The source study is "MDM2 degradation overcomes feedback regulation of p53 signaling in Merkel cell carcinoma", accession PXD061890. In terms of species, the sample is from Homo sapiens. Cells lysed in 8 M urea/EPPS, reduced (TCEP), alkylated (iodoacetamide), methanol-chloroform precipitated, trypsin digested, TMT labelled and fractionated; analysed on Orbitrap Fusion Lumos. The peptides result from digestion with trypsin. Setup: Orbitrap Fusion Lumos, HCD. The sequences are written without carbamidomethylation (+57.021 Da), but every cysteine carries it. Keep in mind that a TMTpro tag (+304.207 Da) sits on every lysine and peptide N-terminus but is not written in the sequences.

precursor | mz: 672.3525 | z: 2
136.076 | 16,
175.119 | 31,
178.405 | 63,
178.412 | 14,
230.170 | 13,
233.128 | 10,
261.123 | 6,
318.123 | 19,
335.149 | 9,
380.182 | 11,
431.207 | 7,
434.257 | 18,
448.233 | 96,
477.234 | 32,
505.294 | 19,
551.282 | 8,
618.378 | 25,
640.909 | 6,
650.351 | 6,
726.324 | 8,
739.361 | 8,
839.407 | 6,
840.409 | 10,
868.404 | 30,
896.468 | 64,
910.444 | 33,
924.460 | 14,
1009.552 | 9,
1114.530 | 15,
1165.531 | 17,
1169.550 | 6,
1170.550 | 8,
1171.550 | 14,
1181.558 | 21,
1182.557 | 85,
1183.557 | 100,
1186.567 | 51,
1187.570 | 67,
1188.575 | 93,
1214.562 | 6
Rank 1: DVMLENYR
Match confidence: moderate, 70%
Also possible: another sequence or form [very low, 30%]
Measured neutral mass: 1342.690 Da
Annotated peaks: y1 = 175.119, y7 = 924.460, b3 = 650.351, imm Y = 136.076